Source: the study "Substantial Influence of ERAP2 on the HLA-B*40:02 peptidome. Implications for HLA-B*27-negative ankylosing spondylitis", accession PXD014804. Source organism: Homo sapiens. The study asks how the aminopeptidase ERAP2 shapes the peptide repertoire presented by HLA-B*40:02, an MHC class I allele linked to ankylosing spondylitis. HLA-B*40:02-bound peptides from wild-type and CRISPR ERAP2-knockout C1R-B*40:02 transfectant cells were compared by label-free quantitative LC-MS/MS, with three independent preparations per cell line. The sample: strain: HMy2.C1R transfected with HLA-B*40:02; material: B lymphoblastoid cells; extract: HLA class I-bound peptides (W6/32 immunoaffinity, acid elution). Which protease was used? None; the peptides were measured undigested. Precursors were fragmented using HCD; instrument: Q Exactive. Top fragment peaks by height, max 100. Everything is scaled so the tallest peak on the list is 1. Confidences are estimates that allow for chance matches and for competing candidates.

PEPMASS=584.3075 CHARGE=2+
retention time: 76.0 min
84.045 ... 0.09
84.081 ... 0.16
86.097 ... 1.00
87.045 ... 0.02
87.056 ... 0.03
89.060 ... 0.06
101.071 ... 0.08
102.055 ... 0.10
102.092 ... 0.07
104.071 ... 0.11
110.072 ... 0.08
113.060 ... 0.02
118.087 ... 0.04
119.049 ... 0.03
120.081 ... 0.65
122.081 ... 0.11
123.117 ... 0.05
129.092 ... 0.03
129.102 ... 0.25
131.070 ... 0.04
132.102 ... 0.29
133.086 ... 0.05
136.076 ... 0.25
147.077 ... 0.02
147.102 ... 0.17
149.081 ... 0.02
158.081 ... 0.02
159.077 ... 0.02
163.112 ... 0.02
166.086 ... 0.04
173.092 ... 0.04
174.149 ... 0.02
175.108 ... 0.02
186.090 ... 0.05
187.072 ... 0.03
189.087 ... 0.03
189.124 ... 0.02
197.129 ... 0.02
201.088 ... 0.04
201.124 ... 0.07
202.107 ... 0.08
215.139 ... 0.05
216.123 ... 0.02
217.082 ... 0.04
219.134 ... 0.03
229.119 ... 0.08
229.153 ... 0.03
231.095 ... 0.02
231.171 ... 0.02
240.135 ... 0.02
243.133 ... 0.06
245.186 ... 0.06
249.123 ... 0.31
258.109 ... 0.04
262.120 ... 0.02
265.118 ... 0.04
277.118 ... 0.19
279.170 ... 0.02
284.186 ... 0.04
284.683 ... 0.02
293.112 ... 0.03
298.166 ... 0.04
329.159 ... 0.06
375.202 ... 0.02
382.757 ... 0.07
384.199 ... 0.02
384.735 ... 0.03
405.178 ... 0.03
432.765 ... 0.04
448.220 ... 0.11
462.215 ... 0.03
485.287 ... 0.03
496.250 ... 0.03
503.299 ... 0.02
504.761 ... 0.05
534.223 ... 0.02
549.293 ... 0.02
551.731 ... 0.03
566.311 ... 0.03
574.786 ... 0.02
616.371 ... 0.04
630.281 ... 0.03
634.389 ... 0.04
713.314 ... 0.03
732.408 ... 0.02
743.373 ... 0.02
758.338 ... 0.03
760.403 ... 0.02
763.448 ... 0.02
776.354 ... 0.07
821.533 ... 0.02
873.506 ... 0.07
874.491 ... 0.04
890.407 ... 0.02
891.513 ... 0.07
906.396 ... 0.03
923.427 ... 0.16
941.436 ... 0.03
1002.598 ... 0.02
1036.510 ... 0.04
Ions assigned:
132.102: y1 +I
245.186: y2 +L
634.389: y5 +KNF
763.448: y6 +E
277.118: b2 +FE
405.178: b3 +Q
534.223: b4 +E
776.354: b6 +KN
923.427: b7 +F
462.215: b7++
1036.510: b8 +L
758.338: b6-H2O
906.396: b7-NH3
249.123: a2
258.109: int EQ
262.120: int NF
375.202: int NFL
503.299: int KNFL
84.045: imm. E-H2O
84.081: imm. K-NH3
86.097: imm. L/I
87.056: imm. N
101.071: imm. Q
102.055: imm. E
120.081: imm. F
Interpretation: FEQEKNFLI
ID confidence: 99%
Mods: none
Formula: C55H82N12O16
Calculated mass: 1166.5972 Da
Bond coverage: 6 of 8
Protein's organism: Homo sapiens
Observed mass: 1166.600 Da
Order not shown by the fragments: F1-E2, K5-N6